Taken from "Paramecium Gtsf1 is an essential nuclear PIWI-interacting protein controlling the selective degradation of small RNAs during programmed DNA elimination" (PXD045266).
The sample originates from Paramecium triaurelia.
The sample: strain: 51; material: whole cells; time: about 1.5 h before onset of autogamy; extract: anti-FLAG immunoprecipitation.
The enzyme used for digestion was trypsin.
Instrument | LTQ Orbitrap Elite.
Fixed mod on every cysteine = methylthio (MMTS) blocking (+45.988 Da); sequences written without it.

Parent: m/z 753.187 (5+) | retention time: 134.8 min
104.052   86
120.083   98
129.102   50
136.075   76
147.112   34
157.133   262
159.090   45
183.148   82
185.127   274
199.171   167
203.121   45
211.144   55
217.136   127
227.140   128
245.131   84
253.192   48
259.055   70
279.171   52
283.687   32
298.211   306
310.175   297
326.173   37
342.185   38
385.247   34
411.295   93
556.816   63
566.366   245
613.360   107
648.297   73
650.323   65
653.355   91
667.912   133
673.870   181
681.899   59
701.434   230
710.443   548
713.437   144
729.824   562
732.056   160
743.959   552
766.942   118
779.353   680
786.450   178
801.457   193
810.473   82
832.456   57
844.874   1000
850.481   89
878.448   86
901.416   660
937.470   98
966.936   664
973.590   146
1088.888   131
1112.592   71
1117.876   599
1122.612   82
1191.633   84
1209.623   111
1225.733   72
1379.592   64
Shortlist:
1. AIIISGLNTQHLTLGSPIMIMVYNEDMRPQDYK: very high
PTMs: none
Formula: C166H269N43O50S3
Calculated monoisotopic mass: 3760.8991 Da
Intensity explained: 63%
Order not fixed by the main ion series: A1-I2, G6-T13, L14-G15, P17-I18, N24-D26, M27-R28, P29-D31
Marked peaks: 147.112 -> y1; 310.175 -> y2; 650.323 -> y5; 937.470 -> y7; 648.297 -> y10 2+; 729.824 -> y11 2+; 779.353 -> y12 2+; 844.874 -> y13 2+; 901.416 -> y14 2+; 966.936 -> y15 2+; 1088.888 -> y28 3+; 1117.876 -> y29 3+; 185.127 -> b2; 298.211 -> b3; 411.295 -> b4; 681.899 -> b13 2+; 766.942 -> b15 2+; 810.473 -> b16 2+; 129.102 -> y1-H2O; 801.457 -> b16-H2O 2+; 850.481 -> b17-NH3 2+; 157.133 -> a2; 183.148 -> int PI-CO; 211.144 -> int PI; 217.136 -> int IM-CO; 245.131 -> int IM; 342.185 -> int PIM; 385.247 -> int LTLG; 104.052 -> imm. M; 136.075 -> imm. Y